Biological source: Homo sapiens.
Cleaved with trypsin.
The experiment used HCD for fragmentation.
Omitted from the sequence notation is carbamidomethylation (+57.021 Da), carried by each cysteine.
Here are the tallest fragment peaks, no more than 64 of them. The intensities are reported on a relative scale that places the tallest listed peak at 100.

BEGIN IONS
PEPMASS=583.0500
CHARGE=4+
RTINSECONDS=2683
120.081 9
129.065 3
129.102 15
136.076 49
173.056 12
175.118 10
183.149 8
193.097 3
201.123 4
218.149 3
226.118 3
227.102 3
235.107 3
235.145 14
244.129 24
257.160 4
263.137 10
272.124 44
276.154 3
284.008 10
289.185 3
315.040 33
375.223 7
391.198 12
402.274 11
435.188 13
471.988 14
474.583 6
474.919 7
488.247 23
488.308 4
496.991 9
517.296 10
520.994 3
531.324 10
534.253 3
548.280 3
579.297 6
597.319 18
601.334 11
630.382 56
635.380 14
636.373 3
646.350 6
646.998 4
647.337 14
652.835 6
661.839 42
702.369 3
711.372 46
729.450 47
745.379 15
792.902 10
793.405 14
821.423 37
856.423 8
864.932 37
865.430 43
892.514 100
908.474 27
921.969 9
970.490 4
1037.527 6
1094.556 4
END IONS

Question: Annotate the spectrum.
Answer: {"175.118": "y1 +R", "531.324": "y4 +EVK", "646.350": "y5 +D", "597.319": "y9^2", "661.839": "y10^2 +E", "711.372": "y11^2 +V", "474.583": "y11^3", "792.902": "y12^2 +Y", "821.423": "y13^2 +G", "864.932": "y14^2 +S", "646.998": "y16^3 +PL", "244.129": "b2 +KD", "391.198": "b3 +F", "488.247": "b4 +P", "601.334": "b5 +L", "745.379": "b7 +SG", "257.160": "y4-H2O^2", "652.835": "y10-H2O^2", "702.369": "y11-H2O^2", "856.423": "y14-NH3^2", "226.118": "b2-H2O", "227.102": "b2-NH3", "548.280": "LRYD internal", "120.081": "imm F", "136.076": "imm Y", "474.919": "y11^3+i", "793.405": "y12^2+i", "865.430": "y14^2+i"}

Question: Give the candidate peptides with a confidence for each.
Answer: KDFPLSGYVELRYDDEVKR
ID confidence: very strong
Not ruled out: nothing close

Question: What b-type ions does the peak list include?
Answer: b2, b3, b4, b5 and b7.

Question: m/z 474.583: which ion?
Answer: m/z 474.583 = y11^3; the last 11 residues (VELRYDDEVKR), charge 3+.